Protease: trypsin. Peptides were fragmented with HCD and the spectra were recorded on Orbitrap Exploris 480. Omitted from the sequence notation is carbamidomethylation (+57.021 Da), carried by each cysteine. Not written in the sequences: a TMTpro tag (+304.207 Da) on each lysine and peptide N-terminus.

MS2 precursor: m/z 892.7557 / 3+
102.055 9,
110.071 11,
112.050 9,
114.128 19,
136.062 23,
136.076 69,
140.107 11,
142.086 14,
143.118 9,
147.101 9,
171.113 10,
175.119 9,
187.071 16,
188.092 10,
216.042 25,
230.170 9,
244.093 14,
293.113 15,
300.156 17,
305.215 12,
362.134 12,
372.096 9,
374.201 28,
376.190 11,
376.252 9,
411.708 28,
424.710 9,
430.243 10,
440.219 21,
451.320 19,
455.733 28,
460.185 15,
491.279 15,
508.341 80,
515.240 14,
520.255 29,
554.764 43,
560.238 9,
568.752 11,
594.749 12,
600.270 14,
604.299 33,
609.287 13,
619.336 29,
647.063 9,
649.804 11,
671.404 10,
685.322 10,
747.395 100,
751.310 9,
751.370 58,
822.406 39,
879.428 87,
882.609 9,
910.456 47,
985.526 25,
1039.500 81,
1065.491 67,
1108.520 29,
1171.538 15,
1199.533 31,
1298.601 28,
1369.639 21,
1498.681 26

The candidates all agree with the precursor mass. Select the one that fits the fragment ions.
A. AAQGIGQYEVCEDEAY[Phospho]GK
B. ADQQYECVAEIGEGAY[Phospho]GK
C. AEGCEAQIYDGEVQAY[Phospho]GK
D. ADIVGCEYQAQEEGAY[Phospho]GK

Choose B, ADQQYECVAEIGEGAY[Phospho]GK. Matches (b and y ions) = 7 for A, 19 for B, 8 for C and 10 for D.

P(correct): 0.99
Fragment annotation: 747.395 b4, 879.428 y5, 1039.500 b6, 508.341 y2, 136.076 Y immonium, 1065.491 y7, 751.370 y3, 910.456 b5, 822.406 y4, 1199.533 b7, 619.336 b3, 411.708 y4^2, 1298.601 b8, 1498.681 b10, 216.042 Y(ph) immonium, 1369.639 b9, 440.219 y5^2, 451.320 y1, 300.156 int. VAE, 187.071 int. GE, 293.113 int. YE, 1171.538 a7, 460.185 int. ECVA, 491.279 b2, 244.093 int. DQ, 305.215 cleaved tag, 376.190 y3^2, 171.113 int. VA, 376.252 b1, 143.118 int. VA-CO, 372.096 int. GAY[Phospho], 102.055 E immonium